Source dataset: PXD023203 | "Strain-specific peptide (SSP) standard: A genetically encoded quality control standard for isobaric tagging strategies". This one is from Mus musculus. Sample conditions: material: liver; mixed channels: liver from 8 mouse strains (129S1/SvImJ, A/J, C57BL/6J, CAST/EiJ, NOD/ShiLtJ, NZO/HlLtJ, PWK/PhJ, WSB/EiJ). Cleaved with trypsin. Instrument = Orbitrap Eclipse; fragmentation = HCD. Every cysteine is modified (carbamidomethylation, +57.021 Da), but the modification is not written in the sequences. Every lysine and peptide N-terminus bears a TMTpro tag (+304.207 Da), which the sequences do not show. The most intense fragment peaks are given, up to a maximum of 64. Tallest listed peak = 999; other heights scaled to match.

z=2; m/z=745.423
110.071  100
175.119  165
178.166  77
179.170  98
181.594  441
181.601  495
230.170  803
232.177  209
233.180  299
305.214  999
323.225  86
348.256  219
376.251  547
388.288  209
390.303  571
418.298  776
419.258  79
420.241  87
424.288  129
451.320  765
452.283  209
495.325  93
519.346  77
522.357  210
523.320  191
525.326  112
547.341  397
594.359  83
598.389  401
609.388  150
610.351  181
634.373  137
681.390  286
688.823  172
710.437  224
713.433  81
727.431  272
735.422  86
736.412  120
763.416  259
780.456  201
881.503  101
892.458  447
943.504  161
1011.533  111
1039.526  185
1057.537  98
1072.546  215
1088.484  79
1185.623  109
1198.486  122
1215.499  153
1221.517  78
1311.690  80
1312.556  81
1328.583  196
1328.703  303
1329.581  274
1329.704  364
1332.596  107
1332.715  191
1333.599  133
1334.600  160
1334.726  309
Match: IESEEFK (0.99)
PTMs: only the fixed ones; Bonds covered: 6 of 6; Protein: BolA-like protein 3 (Bola3, Q8CEI1); Residues: 70-76; Species: Mus musculus; Neutral mass: 1488.831 Da; Residues whose order the peaks leave open: none
Assigned peaks: 305.214 (cleaved tag); 390.303 (a1); 418.298 (b1); 451.320 (y1); 519.346 (a2); 547.341 (b2); 598.389 (y2); 634.373 (b3); 727.431 (y3); 735.422 (a4); 736.412 (precursor-H2O++); 763.416 (b4); 892.458 (b5); 943.504 (y5); 1011.533 (a6); 1039.526 (b6); 1072.546 (y6)